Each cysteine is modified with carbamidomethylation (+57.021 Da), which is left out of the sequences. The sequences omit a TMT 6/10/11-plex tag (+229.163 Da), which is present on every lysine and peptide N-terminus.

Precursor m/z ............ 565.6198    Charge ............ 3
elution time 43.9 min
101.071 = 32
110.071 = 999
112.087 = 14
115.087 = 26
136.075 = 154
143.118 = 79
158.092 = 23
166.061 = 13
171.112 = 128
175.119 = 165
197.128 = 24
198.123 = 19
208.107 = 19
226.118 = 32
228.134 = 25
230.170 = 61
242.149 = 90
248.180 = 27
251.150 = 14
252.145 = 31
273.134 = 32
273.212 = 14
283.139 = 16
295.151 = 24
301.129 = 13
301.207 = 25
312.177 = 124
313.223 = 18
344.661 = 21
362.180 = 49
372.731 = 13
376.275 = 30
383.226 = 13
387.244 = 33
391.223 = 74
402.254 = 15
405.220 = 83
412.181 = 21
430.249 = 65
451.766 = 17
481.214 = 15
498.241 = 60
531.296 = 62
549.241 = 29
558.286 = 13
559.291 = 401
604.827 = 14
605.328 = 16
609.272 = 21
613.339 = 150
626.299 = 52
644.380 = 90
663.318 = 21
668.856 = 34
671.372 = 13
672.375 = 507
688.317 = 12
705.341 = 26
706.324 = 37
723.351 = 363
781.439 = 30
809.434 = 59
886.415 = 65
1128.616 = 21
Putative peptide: AEELHYPQGEHR
Est. probability: 0.99
Not ruled out: n/a
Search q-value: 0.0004 | Protein match: Reticulocalbin-2 (Rcn2, Q8BP92) | Position in protein: 28-39 | Neutral mass: 1693.838 Da
Matched peaks:
101.071 = 32 [immonium Q]
110.071 = 999 [immonium H]
112.087 = 14 [immonium R-NH3]
115.087 = 26 [none]
136.075 = 154 [immonium Y]
143.118 = 79 [none]
158.092 = 23 [y1-NH3]
166.061 = 13 [none]
171.112 = 128 [none]
175.119 = 165 [y1]
197.128 = 24 [none]
198.123 = 19 [internal-PQ-CO]
208.107 = 19 [none]
226.118 = 32 [internal-PQ]
228.134 = 25 [none]
230.170 = 61 [intact tag]
242.149 = 90 [none]
248.180 = 27 [none]
251.150 = 14 [internal-LH]
252.145 = 31 [none]
273.134 = 32 [internal-HY-CO]
273.212 = 14 [a1]
283.139 = 16 [internal-PQG]
295.151 = 24 [y2-NH3]
301.129 = 13 [internal-HY]
301.207 = 25 [b1]
312.177 = 124 [y2]
313.223 = 18 [none]
344.661 = 21 [none]
362.180 = 49 [y6(2+)]
372.731 = 13 [none]
376.275 = 30 [none]
383.226 = 13 [none]
387.244 = 33 [none]
391.223 = 74 [none]
402.254 = 15 [a2]
405.220 = 83 [b5(2+)]
412.181 = 21 [internal-PQGE]
430.249 = 65 [b2]
451.766 = 17 [none]
481.214 = 15 [y4-NH3]
498.241 = 60 [y4]
531.296 = 62 [a3]
549.241 = 29 [internal-PQGEH]
558.286 = 13 [none]
559.291 = 401 [b3]
604.827 = 14 [none]
605.328 = 16 [none]
609.272 = 21 [y5-NH3]
613.339 = 150 [none]
626.299 = 52 [y5]
644.380 = 90 [a4]
663.318 = 21 [none]
668.856 = 34 [none]
671.372 = 13 [none]
672.375 = 507 [b4]
688.317 = 12 [none]
705.341 = 26 [y6-H2O]
706.324 = 37 [y6-NH3]
723.351 = 363 [y6]
781.439 = 30 [a5]
809.434 = 59 [b5]
886.415 = 65 [y7]
1128.616 = 21 [none]

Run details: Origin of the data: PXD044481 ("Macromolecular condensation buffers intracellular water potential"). The sample derives from Mus musculus. The sample: material: primary lung fibroblasts; tmt channels: control, hypoosmotic, hyperosmotic, low temperature, high temperature (duplicates) mixed in one run. Enzymatic digestion was performed using trypsin. MS2 spectra: HCD, acquired on Q Exactive.